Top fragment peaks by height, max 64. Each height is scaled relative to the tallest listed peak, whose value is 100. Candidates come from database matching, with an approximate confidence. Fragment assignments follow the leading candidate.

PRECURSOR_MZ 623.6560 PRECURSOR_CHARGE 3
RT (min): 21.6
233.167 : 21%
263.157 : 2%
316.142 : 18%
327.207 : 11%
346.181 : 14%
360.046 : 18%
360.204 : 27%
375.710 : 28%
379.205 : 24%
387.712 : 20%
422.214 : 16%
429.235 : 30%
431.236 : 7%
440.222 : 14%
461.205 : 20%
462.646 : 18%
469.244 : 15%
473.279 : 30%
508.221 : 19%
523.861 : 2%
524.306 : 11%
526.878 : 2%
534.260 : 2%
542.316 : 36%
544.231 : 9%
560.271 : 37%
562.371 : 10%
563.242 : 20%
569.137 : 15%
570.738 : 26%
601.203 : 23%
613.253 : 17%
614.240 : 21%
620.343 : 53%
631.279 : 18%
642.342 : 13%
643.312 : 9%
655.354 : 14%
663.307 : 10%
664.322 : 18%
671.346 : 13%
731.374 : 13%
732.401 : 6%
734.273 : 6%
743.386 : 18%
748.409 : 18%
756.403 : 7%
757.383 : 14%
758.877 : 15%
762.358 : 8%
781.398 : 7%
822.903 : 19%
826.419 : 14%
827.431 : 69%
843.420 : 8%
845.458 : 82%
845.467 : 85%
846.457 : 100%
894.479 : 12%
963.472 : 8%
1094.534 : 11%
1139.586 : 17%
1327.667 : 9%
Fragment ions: 845.47 y7, 620.34 y5, 542.32 b5, 473.28 y4, 429.24 b4, 360.20 y3, 461.21 internal DTLM, 748.41 y6, 664.32 y11^2, 655.35 b6-H2O, 346.18 internal TLM, 671.35 internal PQFIAN, 731.37 y6-NH3, 524.31 b5-H2O, 1327.67 y11, 843.42 b8-H2O, 756.40 b7-H2O
Ranked matches: {"IVDTLMTSYPQFIANR": "fairly high"}
Calculated mass: 1867.9502 Da | Precursor mass error: -2.2 ppm | Matched intensity: 32% | From protein: ATP phosphoribosyltransferase (hisG, B2UR48) | Observed mass: 1867.946 Da | Order not shown by the fragments: I1-T4, M6-Y9, A14-R16

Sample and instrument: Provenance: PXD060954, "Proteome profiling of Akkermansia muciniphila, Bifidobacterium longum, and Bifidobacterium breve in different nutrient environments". The sample material stems from Akkermansia muciniphila ATCC BAA-835. The sample: strain: ATCC BAA-835; treatment: monoculture; medium: BHI base medium; material: cell pellet; time: 24 h. Protease for the digest: trypsin. The instrument in this experiment was timsTOF Pro.